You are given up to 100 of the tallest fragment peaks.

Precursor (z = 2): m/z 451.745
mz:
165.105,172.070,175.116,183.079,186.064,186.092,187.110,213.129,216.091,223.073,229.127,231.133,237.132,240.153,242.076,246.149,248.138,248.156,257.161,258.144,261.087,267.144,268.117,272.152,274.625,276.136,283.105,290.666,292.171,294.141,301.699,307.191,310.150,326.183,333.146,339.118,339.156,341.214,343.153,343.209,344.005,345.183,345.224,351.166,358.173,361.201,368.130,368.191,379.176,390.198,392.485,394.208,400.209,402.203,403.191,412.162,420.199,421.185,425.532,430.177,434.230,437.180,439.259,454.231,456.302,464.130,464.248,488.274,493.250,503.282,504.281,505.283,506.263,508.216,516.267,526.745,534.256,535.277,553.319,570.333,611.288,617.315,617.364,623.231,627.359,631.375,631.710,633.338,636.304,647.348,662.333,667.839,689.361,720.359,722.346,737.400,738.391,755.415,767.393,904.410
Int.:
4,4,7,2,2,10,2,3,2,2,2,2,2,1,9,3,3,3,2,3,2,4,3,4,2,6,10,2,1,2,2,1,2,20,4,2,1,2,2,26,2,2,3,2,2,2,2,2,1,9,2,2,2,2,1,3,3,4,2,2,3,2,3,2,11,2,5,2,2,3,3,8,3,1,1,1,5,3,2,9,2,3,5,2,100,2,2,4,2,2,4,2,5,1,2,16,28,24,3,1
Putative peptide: FQGNLPAR
Probability correct: 99%
Modifications: none
Calculated mass: 901.4770 Da
Explained intensity: 50%
Protein: 2-iminobutanoate/2-iminopropanoate deaminase (Rida, P52759)
Position in protein: 100-107
Precursor neutral mass: 901.475 Da
Termini: one end was not made by the enzyme
Order not fixed by the main ion series: P6-A7
Fragment ions: y1 175.116; y3 343.209; y4 456.302; y5 570.333; y6 627.359; y7 755.415; b2 276.136; y2-NH3 229.127; y3-NH3 326.183; y4-NH3 439.259; y5-NH3 553.319; y7-NH3 738.391; b4-NH3 430.177; a2 248.138; int GN 172.070

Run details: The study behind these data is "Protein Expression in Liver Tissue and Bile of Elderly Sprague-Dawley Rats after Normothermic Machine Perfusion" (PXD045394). Sample origin: Rattus norvegicus. The sample: strain: Sprague-Dawley; material: liver tissue. The digestion used trypsin. Instrument of acquisition: impact II.